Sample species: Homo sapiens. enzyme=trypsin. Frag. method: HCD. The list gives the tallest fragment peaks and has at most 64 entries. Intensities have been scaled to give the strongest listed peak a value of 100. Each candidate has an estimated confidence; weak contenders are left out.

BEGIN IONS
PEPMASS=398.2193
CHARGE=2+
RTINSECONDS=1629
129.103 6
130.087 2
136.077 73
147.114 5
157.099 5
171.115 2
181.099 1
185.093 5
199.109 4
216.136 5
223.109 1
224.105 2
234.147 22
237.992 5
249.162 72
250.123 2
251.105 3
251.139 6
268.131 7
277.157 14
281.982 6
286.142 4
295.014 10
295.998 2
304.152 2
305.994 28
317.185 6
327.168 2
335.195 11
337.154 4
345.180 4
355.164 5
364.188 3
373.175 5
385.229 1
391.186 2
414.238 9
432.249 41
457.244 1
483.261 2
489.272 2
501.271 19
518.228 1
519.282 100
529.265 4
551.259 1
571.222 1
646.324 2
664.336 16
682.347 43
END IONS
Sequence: LYSPTSK
Confidence in the match: 99%
PTMs: none; Elemental formula: C36H58N8O12; Calculated monoisotopic mass: 794.4174 Da; Error: +8.3 ppm; Share of listed intensity explained: 84%; Bonds covered: 6 of 6; Taxon: Homo sapiens; Stretches of unproven order: none
Peak annotations: 147.114 y1+; 234.147 y2+; 335.195 y3+; 432.249 y4+; 519.282 y5+; 682.347 y6+; 277.157 b2+; 364.188 b3+; 129.103 y1-H2O+; 130.087 y1-NH3+; 216.136 y2-H2O+; 317.185 y3-H2O+; 414.238 y4-H2O+; 501.271 y5-H2O+; 251.139 y5-H2O++; 664.336 y6-H2O+; 249.162 a2+; 157.099 internal SP-CO; 171.115 internal PT-CO; 181.099 internal PT-H2O; 185.093 internal SP; 199.109 internal PT; 223.109 internal YS-CO; 251.105 internal YS; 268.131 internal SPT-H2O; 286.142 internal SPT; 373.175 internal SPTS; 136.077 imm Y